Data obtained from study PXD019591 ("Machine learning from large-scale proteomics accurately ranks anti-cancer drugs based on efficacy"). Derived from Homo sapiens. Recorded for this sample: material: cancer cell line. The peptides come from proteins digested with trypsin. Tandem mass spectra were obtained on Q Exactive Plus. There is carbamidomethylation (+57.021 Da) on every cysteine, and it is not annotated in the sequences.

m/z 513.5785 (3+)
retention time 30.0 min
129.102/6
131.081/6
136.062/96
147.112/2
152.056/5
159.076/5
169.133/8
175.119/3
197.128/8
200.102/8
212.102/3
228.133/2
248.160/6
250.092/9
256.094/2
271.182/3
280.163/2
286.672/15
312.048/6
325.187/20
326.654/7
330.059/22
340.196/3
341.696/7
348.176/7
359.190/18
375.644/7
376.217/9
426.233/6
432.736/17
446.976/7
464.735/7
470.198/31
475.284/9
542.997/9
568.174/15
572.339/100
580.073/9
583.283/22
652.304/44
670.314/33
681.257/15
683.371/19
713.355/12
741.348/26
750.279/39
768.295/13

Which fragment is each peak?
129.102 → y1-H2O
131.081 → int(SA-CO)
147.112 → y1
159.076 → int(SA)
169.133 → int(PV-CO)
197.128 → int(PV)
200.102 → int(AQ)
228.133 → int(VQ)
248.160 → y2
286.672 → y5^2
325.187 → int(QPV)
341.696 → y6-H2O^2
359.190 → y3-NH3
375.644 → b6-H2O^2
376.217 → y3
426.233 → int(PVQT)
470.198 → b4-H3PO4
475.284 → y4
568.174 → b4
572.339 → y5
583.283 → b5-H3PO4
670.314 → b6-H3PO4
681.257 → b5
683.371 → y6-NH3
741.348 → b7-H3PO4
750.279 → b6-H2O
768.295 → b6

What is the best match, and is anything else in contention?
S[+79.9663]REDLSAQPVQTK, 99%

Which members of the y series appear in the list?
y1, y2, y3, y4 and y5.

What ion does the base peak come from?
For m/z 572.339, the assignment is y5: the last 5 residues (PVQTK), charge 1+.

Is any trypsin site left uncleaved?
1 found, after R2.